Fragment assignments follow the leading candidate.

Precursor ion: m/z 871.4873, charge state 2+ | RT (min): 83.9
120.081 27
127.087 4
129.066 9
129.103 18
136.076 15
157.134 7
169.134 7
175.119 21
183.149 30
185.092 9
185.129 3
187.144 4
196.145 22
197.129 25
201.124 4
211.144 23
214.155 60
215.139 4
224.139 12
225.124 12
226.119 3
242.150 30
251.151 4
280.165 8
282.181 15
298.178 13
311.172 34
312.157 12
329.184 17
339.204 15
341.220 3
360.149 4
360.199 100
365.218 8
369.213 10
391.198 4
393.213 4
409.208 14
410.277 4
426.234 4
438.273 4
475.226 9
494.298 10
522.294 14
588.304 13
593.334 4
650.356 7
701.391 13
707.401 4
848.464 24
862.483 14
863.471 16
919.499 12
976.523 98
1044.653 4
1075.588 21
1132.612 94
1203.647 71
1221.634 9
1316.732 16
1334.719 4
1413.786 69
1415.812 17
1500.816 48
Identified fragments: 175.12 (y1), 360.20 (y3), 475.23 (y4), 588.30 (y5), 701.39 (y6), 848.46 (y7), 919.50 (y8), 976.52 (y9), 1075.59 (y10), 1132.61 (y11), 1203.65 (y12), 1316.73 (y13), 1413.79 (y14), 707.40 (y14++), 1500.82 (y15), 242.15 (b2), 329.18 (b3), 426.23 (b4), 224.14 (b2-H2O), 225.12 (b2-NH3), 311.17 (b3-H2O), 312.16 (b3-NH3), 409.21 (b4-NH3), 522.29 (b5-NH3), 593.33 (b6-NH3), 650.36 (b7-NH3), 214.16 (a2), 862.48 (precursor-H2O++), 129.07 (int. AG), 157.13 (int. LA-CO), 183.15 (int. PL-CO), 185.09 (int. SP), 185.13 (int. LA), 201.12 (int. IS), 211.14 (int. PL), 280.17 (int. ISP-H2O), 282.18 (int. PLA), 298.18 (int. ISP), 339.20 (int. PLAG), 341.22 (int. LAGV), 369.21 (int. SPLA), 438.27 (int. PLAGV), 120.08 (imm F)
Proposed peptide: QISPLAGVGAFLLDGQR (confidence 99%)
PTMs: none
Elemental formula: C78H128N22O23
Matched intensity: 84%
Bond coverage: 14 of 16
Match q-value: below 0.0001

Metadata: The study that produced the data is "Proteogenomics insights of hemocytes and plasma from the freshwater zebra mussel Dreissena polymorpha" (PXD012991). Source organism: Dreissena polymorpha. The digestion used trypsin. Acquisition instrument: Q Exactive.